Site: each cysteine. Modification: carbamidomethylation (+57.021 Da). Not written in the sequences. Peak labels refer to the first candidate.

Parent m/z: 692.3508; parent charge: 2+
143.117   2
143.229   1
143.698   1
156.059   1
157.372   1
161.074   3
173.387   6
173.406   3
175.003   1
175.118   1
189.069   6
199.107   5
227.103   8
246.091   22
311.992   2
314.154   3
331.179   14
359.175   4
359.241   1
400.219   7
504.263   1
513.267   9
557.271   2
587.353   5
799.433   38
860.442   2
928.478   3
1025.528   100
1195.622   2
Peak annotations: 175.118 -> y(1), 359.241 -> y(3), 587.353 -> y(5), 799.433 -> y(7), 400.219 -> y(7)^2, 928.478 -> y(8), 1025.528 -> y(9), 513.267 -> y(9)^2, 1195.622 -> y(11), 189.069 -> b(2), 246.091 -> b(3), 359.175 -> b(4), 504.263 -> y(9)-H2O^2, 161.074 -> a(2), 331.179 -> a(4), 199.107 -> internal-PE-CO, 227.103 -> internal-PE
Top hit: GMGLPEPDVEALR - near certain, 99%
PTMs: none; Molecular formula: C59H98N16O20S; Monoisotopic mass: 1382.6864 Da; Precursor mass error: +0.5 ppm; Explained intensity: 90%; Bond coverage: 8 of 12; Taxon: Ferrimicrobium acidiphilum; Order not shown by the fragments: G1-M2, P7-D8, V9-E10, A11-L12

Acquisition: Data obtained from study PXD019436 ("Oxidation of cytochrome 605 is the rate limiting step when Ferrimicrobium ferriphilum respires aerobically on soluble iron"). Source species: Ferrimicrobium acidiphilum DSM 19497. Sample details: run type: fraction series; strain: DSM 19497; material: cells; fraction: basic reverse phase fraction 07. For digestion, trypsin was used. The mass spectrometer used was Orbitrap Fusion, with HCD as the fragmentation method.